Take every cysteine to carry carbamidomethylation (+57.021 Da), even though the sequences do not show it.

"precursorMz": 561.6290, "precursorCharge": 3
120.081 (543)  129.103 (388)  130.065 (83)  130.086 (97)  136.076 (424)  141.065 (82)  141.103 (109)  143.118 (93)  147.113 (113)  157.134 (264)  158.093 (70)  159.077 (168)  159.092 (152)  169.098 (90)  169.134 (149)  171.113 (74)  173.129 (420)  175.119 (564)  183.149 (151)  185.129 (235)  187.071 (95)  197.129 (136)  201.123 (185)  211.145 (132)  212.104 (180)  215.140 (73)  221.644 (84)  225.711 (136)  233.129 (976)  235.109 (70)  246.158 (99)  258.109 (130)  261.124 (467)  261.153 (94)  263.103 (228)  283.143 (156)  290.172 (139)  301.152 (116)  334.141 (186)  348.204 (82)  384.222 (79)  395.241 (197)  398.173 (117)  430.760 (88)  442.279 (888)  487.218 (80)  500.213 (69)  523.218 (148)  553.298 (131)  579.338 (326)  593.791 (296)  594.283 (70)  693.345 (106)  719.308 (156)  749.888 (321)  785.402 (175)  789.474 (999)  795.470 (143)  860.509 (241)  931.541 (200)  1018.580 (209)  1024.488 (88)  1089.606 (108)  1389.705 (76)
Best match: PYFDAASAAPLHPVAR
Estimated confidence: 99%
Chemical formula: C78H115N21O21
Matched intensity: 66%
Cleavages seen: 11 of 15
Protein: Cysteine desulfurase/sulfurtransferase TusA family protein (OGH68_09475, A0ABY6I3Z0)
Location: 2-17
Protein's organism: Streptomyces peucetius
Order not fixed by the main ion series: P1-Y2, F3-D4, P10-L11, P13-V14
Fragment assignments:
120.081  immonium F
136.076  immonium Y
141.065  internal-AS-18
141.103  internal-AP-28
143.118  internal-VA-28
158.093  y1-17
159.077  internal-AS
169.098  internal-AP
169.134  internal-PV-28
171.113  internal-VA
175.119  y1
183.149  internal-PL-28
187.071  internal-DA
197.129  internal-PV
211.145  internal-PL
221.644  y4^2
233.129  a2
235.109  internal-FD-28
246.158  y2
258.109  internal-DAA
261.124  b2
263.103  internal-FD
290.172  y5^2
301.152  internal-AASA
334.141  internal-FDA
348.204  internal-PLH
395.241  y7^2
430.760  y8^2
442.279  y4
523.218  b4
579.338  y5
789.474  y7
860.509  y8
931.541  y9
1018.580  y10
1089.606  y11

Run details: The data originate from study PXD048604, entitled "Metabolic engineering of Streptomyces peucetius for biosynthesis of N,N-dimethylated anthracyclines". In terms of species, the sample is from Streptomyces peucetius subsp. caesius. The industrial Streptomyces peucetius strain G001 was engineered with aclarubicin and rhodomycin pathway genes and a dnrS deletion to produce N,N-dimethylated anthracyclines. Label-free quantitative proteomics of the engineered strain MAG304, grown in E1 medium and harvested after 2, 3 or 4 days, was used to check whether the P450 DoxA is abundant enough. Digestion protease: trypsin. Data were collected with HCD fragmentation on Q Exactive HF.